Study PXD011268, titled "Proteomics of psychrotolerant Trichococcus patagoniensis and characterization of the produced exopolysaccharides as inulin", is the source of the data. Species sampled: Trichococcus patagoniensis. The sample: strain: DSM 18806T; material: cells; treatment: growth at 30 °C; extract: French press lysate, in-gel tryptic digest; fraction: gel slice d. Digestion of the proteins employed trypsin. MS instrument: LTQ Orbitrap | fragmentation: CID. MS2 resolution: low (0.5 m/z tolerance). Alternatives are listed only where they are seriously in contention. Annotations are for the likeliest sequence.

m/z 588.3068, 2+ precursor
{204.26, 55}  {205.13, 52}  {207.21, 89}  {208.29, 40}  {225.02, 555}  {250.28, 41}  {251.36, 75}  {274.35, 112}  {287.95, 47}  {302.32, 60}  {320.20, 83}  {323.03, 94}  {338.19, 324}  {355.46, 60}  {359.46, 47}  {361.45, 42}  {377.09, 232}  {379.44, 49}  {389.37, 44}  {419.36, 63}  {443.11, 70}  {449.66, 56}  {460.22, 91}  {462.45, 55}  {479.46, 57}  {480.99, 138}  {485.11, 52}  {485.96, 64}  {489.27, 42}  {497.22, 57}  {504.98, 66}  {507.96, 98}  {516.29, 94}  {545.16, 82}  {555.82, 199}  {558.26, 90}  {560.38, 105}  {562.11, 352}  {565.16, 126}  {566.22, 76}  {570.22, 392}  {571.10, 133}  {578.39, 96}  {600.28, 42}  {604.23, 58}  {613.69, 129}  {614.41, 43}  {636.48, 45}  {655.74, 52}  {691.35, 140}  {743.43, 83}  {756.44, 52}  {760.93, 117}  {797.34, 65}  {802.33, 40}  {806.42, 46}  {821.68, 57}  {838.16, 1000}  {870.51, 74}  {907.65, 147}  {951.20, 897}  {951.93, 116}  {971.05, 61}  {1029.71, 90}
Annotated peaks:
* 207.21 = b2-18
* 225.02 = b2
* 320.20 = b3-18
* 338.19 = b3
* 485.11 = b4
* 545.16 = y5-17 or y9^2
* 562.11 = y5
* 614.41 = b5
* 691.35 = y6
* 802.33 = b7
* 838.16 = y7
* 951.20 = y8
Proposed peptides:
* SHLFETSQVK | 0.99
PTMs: none; Formula: C52H82N14O17; Calculated monoisotopic mass: 1174.5982 Da; Explained intensity: 45%; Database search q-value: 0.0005; Source protein: Formate/nitrite transporter FocA (FNT family) (C8U37_101174, A0A2T5IR80); Location: 21-30; Species: Trichococcus patagoniensis; Residues the ladder does not order: S1-H2, T6-S7, Q8-K10